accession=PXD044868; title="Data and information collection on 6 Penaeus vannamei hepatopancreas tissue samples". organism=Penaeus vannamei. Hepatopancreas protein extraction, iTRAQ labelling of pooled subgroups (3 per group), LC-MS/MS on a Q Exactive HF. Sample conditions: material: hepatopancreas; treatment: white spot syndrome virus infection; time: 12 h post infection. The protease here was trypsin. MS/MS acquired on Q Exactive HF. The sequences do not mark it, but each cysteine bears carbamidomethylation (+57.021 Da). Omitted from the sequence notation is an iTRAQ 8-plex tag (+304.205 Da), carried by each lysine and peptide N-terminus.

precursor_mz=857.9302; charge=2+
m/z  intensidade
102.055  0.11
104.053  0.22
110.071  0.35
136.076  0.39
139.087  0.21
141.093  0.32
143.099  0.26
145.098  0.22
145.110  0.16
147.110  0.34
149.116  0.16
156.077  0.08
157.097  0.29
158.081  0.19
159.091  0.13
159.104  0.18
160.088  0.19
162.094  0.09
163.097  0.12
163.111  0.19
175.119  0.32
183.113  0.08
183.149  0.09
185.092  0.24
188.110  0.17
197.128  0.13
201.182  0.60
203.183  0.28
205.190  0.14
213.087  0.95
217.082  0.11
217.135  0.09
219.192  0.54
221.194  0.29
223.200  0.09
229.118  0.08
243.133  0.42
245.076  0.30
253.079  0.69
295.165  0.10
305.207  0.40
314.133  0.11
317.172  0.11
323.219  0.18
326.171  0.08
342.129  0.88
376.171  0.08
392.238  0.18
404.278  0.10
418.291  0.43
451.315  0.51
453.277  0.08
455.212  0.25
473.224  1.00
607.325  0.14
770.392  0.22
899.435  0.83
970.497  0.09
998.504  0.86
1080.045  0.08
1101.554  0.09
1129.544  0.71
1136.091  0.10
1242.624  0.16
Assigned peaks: 376.171 y3, 473.224 y4, 392.238 b1, 607.325 b4, 770.392 b5, 899.435 b6, 998.504 b7, 1129.544 b8, 1242.624 b9, 243.133 y2-18, 455.212 y4-18, 1101.554 a8, 326.171 int(LPD), 342.129 int(PDE), 102.055 E immonium, 104.053 M immonium, 136.076 Y immonium
Best candidate: SGGTYEVMLPDEL [0.99]
Modifications: only the fixed ones | Elemental formula: C68[13C]7H119N16[15N]O26S | Precursor error: +1.2 ppm | Explained intensity: 38% | Protein: Uncharacterized protein (C7M84_002121, A0A423TRU5) | Precursor neutral mass: 1713.846 Da